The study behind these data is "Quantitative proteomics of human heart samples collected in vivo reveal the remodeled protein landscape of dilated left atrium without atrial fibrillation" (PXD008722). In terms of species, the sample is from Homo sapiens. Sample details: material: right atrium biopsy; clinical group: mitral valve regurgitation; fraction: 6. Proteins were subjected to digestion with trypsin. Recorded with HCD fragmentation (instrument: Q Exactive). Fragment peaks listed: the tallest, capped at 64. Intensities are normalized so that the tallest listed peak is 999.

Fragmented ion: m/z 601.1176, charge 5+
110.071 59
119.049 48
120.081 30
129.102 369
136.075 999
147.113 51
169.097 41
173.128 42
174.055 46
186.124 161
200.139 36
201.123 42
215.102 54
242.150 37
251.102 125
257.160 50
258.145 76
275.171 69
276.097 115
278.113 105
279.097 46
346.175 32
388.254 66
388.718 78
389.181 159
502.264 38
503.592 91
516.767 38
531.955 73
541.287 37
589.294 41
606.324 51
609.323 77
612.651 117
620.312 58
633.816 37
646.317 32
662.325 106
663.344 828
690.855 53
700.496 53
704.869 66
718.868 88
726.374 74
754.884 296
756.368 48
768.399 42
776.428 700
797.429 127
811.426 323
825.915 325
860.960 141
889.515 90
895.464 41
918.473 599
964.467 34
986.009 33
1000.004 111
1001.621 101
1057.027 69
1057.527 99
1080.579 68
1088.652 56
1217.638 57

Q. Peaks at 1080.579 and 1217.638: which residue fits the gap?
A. A residue mass of 137.059, that of histidine (H), matches the observed gap of 137.059.

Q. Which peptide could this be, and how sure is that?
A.
1) GKPEAHFSLIHYAGIVDYNIIGW(diox)LQK	90%

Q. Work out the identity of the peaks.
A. 110.07 [imm(H)] | 120.08 [imm(F)] | 129.10 [y1-H2O] | 136.08 [imm(Y)] | 147.11 [y1] | 169.10 [b2-NH3] | 173.13 [internal-SL-CO] | 186.12 [b2] | 201.12 [internal-SL] | 215.10 [internal-VD] | 242.15 [internal-LQ] | 251.10 [internal-DY-CO] | 257.16 [y2-H2O] | 258.15 [y2-NH3] | 275.17 [y2] | 276.10 [internal-GW(diox)] | 278.11 [internal-YN] | 279.10 [internal-DY] | 388.25 [y3] | 388.72 [y6 2+] | 389.18 [internal-IGW(diox)] | 502.26 [internal-IIGW(diox)] | 503.59 [b14 3+] | 541.29 [b15 3+] | 589.29 [y4-NH3] | 606.32 [y4] | 609.32 [b11 2+] | 612.65 [b17 3+] | 620.31 [b6] | 646.32 [y5-NH3] | 663.34 [y5] | 690.86 [b12 2+] | 726.37 [b13 2+] | 754.88 [b14 2+] | 776.43 [y6] | 811.43 [b15 2+] | 860.96 [b16 2+] | 889.52 [y7] | 918.47 [b17 2+] | 1000.00 [b18 2+] | 1057.03 [b19 2+] | 1057.53 [b19 2+ M+1] | 1080.58 [b10] | 1217.64 [b11]